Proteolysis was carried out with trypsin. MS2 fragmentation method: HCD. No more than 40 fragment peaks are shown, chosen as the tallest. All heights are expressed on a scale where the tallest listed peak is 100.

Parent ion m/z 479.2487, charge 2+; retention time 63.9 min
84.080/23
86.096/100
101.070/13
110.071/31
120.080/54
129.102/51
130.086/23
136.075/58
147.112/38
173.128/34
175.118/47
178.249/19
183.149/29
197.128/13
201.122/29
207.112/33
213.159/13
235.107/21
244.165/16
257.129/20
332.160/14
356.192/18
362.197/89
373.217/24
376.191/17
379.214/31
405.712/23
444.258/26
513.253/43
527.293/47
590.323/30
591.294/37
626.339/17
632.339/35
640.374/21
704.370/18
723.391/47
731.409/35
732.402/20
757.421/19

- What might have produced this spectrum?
    FSPIHSNR	0.99

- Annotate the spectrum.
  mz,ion
175.118,y1 +R
376.191,y3 +SN
513.253,y4 +H
257.129,y4^2
626.339,y5 +I
723.391,y6 +P
362.197,y6^2
405.712,y7^2 +S
235.107,b2 +FS
332.160,b3 +P
207.112,a2
86.096,imm(L/I)
110.071,imm(H)
120.080,imm(F)

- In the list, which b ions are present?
  b2 and b3.

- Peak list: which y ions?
  y1, y3, y4, y5, y6 and y7.

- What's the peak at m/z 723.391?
  Ion: y6. m/z: 723.391. Corresponds to the last 6 residues (PIHSNR), charge 1+.

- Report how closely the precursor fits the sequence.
  m/z (calc) = 479.2487; error = 0.0 ppm.